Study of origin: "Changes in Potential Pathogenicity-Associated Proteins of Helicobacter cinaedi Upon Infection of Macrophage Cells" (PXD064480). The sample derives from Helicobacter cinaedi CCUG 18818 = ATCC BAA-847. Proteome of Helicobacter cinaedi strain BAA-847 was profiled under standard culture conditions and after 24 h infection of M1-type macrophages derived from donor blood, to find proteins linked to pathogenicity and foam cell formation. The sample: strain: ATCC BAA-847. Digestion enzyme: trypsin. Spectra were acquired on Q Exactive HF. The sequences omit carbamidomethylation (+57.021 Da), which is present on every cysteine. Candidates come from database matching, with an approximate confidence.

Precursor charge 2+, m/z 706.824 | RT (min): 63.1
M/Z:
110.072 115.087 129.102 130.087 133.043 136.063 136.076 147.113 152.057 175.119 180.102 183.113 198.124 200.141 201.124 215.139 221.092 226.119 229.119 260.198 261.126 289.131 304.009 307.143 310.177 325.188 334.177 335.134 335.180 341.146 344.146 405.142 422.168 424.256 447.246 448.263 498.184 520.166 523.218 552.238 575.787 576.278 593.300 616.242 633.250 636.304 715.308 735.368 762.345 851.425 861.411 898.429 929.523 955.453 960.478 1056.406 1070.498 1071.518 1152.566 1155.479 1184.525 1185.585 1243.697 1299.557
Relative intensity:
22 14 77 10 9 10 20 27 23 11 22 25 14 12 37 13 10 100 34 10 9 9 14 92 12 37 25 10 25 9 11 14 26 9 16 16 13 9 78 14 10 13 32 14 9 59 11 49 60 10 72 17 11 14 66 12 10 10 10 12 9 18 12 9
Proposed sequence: LDDNGYVITDCK (confidence 99%)
Modified residues: only the fixed ones; Matched intensity: 42%; Backbone bonds with an ion: 11 of 11; Source protein: Uncharacterized protein (HCBAA847_1351, A0AAI8MNN9); Protein positions: 49-60; Residues whose order the peaks leave open: none
Explained peaks: 307.143 -> y2 | 523.218 -> y4 | 129.102 -> y1-H2O | 636.304 -> y5 | 735.368 -> y6 | 201.124 -> a2 | 229.119 -> b2 | 147.113 -> y1 | 422.168 -> y3 | 136.076 -> Y immonium | 898.429 -> y7 | 955.453 -> y8 | 405.142 -> y3-NH3 | 498.184 -> b5-NH3 | 344.146 -> b3 | 335.134 -> internal NGY | 130.087 -> y1-NH3 | 1184.525 -> y10 | 1299.557 -> y11 | 133.043 -> C(cam) immonium | 289.131 -> y2-H2O